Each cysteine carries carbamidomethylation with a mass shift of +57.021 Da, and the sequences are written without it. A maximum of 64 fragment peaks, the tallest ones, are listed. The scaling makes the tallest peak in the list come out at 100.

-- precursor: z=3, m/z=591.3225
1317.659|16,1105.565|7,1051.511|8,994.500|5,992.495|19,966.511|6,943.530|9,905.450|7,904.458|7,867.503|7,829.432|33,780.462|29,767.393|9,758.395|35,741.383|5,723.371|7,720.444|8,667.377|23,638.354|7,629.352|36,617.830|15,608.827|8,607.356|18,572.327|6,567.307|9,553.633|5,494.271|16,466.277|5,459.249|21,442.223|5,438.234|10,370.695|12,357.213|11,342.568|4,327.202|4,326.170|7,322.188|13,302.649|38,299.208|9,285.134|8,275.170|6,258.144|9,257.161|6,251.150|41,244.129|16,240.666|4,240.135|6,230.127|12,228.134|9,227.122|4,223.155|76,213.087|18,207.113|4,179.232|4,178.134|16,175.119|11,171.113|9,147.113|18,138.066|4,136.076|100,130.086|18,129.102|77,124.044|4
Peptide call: IGGVKPDIYAEGLHFR
Reliability: very strong
Calculated mass: 1770.9417 Da
Matched intensity: 45%
Backbone bonds with an ion: 13 of 15
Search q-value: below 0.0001
Taxon: Echinococcus multilocularis
Fragment assignments:
m/z 175.119: y1
m/z 322.188: y2
m/z 459.249: y3
m/z 230.127: y3++
m/z 572.327: y4
m/z 629.352: y5
m/z 758.395: y6
m/z 829.432: y7
m/z 992.495: y8
m/z 1317.659: y11
m/z 171.113: b2
m/z 228.134: b3
m/z 327.202: b4
m/z 667.377: b7
m/z 780.462: b8
m/z 943.530: b9
m/z 442.223: y3-NH3
m/z 370.695: y6-H2O++
m/z 299.208: a4
m/z 213.087: internal PD
m/z 285.134: internal HF
m/z 326.170: internal PDI
m/z 136.076: immonium Y
Probably co-isolated: HISGVILFHETVYQK (3+), giving y1 147.113, b2 251.150, y2 275.170, y3 438.234, b5 494.271, b6 607.356, y5 638.354, b7 720.444, y6 767.393, b8 867.503, y7 904.458

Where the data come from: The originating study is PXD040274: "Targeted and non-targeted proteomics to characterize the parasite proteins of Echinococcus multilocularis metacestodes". The biological source of the sample is Echinococcus multilocularis. Recorded for this sample: material: metacestode vesicle tissue; method: nanoLC C18, Q Exactive, data-dependent label-free. The digest was prepared with trypsin. The data were collected using HCD fragmentation.